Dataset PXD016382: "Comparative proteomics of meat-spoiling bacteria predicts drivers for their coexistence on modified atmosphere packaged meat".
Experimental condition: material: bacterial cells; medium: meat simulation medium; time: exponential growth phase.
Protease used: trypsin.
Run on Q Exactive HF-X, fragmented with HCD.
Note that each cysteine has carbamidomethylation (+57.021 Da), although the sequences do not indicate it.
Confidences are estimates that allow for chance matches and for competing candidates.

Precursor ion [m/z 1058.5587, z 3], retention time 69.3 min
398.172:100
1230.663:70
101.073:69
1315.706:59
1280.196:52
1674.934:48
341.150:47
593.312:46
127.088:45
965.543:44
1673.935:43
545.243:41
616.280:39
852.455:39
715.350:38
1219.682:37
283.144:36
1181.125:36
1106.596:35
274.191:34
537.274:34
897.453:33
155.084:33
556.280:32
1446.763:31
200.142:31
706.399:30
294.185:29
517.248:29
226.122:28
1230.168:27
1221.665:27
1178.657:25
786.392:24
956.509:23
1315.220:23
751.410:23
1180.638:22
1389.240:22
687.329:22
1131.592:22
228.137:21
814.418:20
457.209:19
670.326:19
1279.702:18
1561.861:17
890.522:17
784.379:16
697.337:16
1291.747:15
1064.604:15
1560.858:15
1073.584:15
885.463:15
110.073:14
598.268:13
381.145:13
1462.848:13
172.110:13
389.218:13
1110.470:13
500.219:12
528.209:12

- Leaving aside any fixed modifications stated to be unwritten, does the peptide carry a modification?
  No, none.

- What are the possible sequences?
  GPQDFAVVVDYAHTPDGLLNVLTTINEFK
Confidence: high
Other possibilities: -

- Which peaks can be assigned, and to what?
    294.185 y(2)
  537.274 y(4)
  751.410 y(6)
  852.455 y(7)
  965.543 y(8)
  1064.604 y(9)
  1178.657 y(10)
  1291.747 y(11)
  1673.935 y(15)
  1073.584 y(19)^2
  1180.638 y(21)^2
  1230.168 y(22)^2
  1279.702 y(23)^2
  1315.220 y(24)^2
  155.084 b(2)
  283.144 b(3)
  398.172 b(4)
  545.243 b(5)
  616.280 b(6)
  715.350 b(7)
  814.418 b(8)
  381.145 b(4)-NH3
  528.209 b(5)-NH3
  598.268 b(6)-H2O
  697.337 b(7)-H2O
  127.088 a(2)
  517.248 a(5)
  200.142 int. LN-CO
  226.122 int. PQ
  228.137 int. LN
  341.150 int. PQD
  101.073 imm. Q
  110.073 imm. H
  1230.663 y(22)^2 isotope
  1280.196 y(23)^2 isotope
  1674.934 y(15) isotope

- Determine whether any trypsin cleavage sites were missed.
  No site was missed.